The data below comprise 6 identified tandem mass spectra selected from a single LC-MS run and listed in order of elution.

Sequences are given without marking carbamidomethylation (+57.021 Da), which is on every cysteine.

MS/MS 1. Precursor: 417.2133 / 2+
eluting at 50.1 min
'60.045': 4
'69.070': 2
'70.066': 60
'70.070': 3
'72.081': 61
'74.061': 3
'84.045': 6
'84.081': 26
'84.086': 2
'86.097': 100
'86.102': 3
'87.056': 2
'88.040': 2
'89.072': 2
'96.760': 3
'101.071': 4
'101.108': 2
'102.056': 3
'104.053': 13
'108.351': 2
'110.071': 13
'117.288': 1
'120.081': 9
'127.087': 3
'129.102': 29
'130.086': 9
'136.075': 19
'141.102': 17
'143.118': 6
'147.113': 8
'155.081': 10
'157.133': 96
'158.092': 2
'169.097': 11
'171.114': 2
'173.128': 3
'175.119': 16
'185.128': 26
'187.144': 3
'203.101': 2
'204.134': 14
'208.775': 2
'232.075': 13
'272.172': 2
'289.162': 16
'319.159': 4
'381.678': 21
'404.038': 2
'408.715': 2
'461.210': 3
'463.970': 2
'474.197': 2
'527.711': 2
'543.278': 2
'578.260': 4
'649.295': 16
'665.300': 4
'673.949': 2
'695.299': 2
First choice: AIACVDGK
Probability: 98%
Modified residues: only the fixed ones
Bond coverage: 5 of 7
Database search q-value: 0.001
Protein match: protein-serine/threonine phosphatase (TRIADDRAFT_25999, B3RXN7)
Interpreted peaks:
147.113 → y1
204.134 → y2
319.159 → y3
578.260 → y5
649.295 → y6
185.128 → b2
129.102 → y1-H2O
130.086 → y1-NH3
157.133 → a2
232.075 → internal AC
72.081 → imm. V
84.081 → imm. K-NH3
86.097 → imm. L/I
88.040 → imm. D
101.108 → imm. K

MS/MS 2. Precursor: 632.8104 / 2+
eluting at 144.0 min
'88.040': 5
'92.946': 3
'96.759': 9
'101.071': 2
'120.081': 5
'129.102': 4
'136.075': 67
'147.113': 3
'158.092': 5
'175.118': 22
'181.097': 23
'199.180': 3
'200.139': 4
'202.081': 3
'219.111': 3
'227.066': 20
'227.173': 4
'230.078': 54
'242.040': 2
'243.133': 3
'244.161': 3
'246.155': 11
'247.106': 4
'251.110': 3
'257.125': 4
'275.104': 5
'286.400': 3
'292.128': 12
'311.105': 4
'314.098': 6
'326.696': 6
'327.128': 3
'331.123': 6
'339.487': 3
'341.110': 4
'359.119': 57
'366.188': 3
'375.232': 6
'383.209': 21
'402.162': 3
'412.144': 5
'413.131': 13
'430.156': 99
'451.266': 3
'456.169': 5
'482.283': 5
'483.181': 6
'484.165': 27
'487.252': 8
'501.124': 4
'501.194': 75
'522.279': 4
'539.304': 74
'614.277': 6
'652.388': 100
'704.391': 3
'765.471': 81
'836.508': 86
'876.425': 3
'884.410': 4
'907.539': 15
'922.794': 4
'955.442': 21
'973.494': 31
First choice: YQPGDTLDSIR
Probability: 90%
Modified residues: none
Bond coverage: 5 of 10
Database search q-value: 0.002
Protein match: UDP-glucose:glycoprotein glucosyltransferase 1 (TRIADDRAFT_52234, B3RM47)
Interpreted peaks:
175.118 → y1
375.232 → y3
704.391 → y6
876.425 → y8
973.494 → y9
487.252 → y9(2+)
292.128 → b2
158.092 → y1-NH3
275.104 → b2-NH3
88.040 → imm. D
101.071 → imm. Q
136.075 → imm. Y

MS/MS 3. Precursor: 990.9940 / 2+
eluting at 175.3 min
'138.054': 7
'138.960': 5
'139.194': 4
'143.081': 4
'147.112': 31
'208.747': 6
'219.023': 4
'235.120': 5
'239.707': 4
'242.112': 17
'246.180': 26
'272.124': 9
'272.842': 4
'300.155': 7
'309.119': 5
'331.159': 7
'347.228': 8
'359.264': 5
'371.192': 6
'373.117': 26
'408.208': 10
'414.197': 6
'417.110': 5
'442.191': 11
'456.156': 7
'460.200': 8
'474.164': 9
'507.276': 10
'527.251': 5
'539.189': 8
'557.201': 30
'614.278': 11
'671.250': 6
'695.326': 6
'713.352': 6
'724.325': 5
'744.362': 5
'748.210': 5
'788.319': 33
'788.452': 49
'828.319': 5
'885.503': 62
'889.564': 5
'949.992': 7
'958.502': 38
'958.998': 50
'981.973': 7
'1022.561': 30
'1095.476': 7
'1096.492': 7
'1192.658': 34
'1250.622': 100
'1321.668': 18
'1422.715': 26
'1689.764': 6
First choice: STAAEVTAPYSDPAIVSSSK
Probability: 90%
Modified residues: none
Bond coverage: 9 of 19
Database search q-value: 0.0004
Protein match: FFD box profile domain-containing protein (TRIADDRAFT_64222, B3S6N3)
Interpreted peaks:
147.112 → y1
408.208 → y4
507.276 → y5
788.452 → y8
1250.622 → y12
1321.668 → y13
1422.715 → y14
331.159 → b4
460.200 → b5
242.112 → b3-H2O
442.191 → b5-H2O
713.352 → b8-H2O
981.973 → parent-H2O(2+)
272.124 → internal AAE
300.155 → internal AEV
371.192 → internal AAEV

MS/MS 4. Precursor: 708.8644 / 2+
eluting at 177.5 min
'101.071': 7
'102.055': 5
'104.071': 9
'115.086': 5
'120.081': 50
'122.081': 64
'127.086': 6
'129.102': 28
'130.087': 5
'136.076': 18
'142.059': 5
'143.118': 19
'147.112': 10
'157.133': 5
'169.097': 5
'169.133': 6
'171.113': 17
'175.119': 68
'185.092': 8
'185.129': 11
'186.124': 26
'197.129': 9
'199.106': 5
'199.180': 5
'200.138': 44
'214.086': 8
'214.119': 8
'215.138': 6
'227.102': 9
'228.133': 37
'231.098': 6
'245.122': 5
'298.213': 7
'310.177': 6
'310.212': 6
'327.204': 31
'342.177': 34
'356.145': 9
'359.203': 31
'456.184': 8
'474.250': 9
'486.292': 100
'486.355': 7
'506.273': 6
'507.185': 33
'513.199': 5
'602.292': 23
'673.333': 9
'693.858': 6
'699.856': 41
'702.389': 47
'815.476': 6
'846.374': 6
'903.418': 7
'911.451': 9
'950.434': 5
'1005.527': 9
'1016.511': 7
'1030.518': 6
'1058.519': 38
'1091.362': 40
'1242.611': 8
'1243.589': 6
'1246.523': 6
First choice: [Acetyl]-SSNDRLPVFPSR
Probability: 99%
Modified residues: acetylation on the N-terminus
Bond coverage: 6 of 11
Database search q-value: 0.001
Protein match: V-type proton ATPase subunit D (TRIADDRAFT_63587, B3RJZ5)
Interpreted peaks:
175.119 → y1
359.203 → y3
506.273 → y4
702.389 → y6
815.476 → y7
486.292 → y8(2+)
911.451 → b8
1058.519 → b9
1242.611 → b11
245.122 → y2-NH3
342.177 → y3-NH3
102.055 → a1
699.856 → parent-H2O(2+)
169.133 → internal PV-CO
185.092 → internal PS
197.129 → internal PV
310.212 → internal LPV
120.081 → imm. F

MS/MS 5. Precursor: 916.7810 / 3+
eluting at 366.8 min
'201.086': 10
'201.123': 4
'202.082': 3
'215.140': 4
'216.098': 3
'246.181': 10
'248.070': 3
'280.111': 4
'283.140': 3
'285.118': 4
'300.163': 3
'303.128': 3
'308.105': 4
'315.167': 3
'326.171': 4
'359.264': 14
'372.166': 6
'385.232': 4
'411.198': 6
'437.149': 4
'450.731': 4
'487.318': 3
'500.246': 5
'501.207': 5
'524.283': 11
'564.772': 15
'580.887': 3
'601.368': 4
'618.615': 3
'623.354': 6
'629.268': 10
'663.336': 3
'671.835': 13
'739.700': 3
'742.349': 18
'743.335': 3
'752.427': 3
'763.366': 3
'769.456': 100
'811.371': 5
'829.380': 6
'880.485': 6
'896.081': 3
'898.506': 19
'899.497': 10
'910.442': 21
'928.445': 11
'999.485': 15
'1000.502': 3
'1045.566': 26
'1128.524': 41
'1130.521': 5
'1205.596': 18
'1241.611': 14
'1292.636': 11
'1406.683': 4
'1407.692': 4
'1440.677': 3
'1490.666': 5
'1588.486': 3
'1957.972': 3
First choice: AYHEQLSVAEITNSCFEPANQLVK
Probability: 99%
Modified residues: only the fixed ones
Bond coverage: 19 of 23
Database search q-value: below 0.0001
Protein match: Tubulin alpha chain (TRIADDRAFT_54914, B3RTC5)
Interpreted peaks:
246.181 → y2
359.264 → y3
487.318 → y4
601.368 → y5
769.456 → y7
385.232 → y7(2+)
898.506 → y8
1045.566 → y9
1205.596 → y10
1292.636 → y11
1406.683 → y12
372.166 → b3
501.207 → b4
629.268 → b5
742.349 → b6
829.380 → b7
928.445 → b8
999.485 → b9
500.246 → b9(2+)
1128.524 → b10
564.772 → b10(2+)
1241.611 → b11
671.835 → b12(2+)
752.427 → y7-NH3
880.485 → y8-H2O
811.371 → b7-H2O
910.442 → b8-H2O
763.366 → b14-H2O(2+)
201.086 → internal AE
201.123 → internal LS
202.082 → internal NS
215.140 → internal IT
216.098 → internal TN
248.070 → internal SC
280.111 → internal CF-CO
283.140 → internal PAN
285.118 → internal TNS-H2O
303.128 → internal TNS
308.105 → internal CF
411.198 → internal PANQ
437.149 → internal CFE
524.283 → internal PANQL
623.354 → internal PANQLV
1407.692 → y12 iso1

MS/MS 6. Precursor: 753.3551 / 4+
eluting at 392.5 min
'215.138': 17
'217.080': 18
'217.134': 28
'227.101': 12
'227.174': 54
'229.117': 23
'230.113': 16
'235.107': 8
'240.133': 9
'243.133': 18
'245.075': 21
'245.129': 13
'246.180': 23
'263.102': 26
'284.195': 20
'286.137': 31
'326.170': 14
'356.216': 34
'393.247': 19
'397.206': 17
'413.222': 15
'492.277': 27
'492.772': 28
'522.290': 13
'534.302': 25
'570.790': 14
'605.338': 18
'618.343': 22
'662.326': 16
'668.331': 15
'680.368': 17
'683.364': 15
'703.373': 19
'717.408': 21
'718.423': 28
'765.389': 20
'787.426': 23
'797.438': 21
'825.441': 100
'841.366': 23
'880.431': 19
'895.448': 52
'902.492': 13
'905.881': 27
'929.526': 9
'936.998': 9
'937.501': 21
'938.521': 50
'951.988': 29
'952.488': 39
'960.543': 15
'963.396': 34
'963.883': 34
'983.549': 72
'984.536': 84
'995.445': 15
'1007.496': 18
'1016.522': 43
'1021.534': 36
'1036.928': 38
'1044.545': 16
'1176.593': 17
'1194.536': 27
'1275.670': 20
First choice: AASAKPEVAIFDEDDEKAQDDGWEFVK
Probability: 99%
Modified residues: none
Bond coverage: 13 of 26
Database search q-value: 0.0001
Protein match: TOG domain-containing protein (TRIADDRAFT_51271, B3RI53)
Interpreted peaks:
246.180 → y2
393.247 → y3
522.290 → y4
765.389 → y6
880.431 → y7
995.445 → y8
1194.536 → y10
841.366 → y14(2+)
905.881 → y15(2+)
963.396 → y16(2+)
1036.928 → y17(2+)
230.113 → b3
825.441 → b9
413.222 → b9(2+)
938.521 → b10
534.302 → b11-H2O(2+)
284.195 → internal VAI
326.170 → internal PEV
397.206 → internal PEVA

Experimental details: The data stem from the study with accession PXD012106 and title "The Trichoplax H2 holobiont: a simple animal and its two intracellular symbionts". Sampled organism(s): Trichoplax sp. H2. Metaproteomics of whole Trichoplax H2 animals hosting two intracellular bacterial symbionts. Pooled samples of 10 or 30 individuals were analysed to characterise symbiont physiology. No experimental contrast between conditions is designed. Recorded for this sample: material: whole animals. Protein digestion was performed with trypsin. The spectra come from Q Exactive, and fragmentation was by HCD.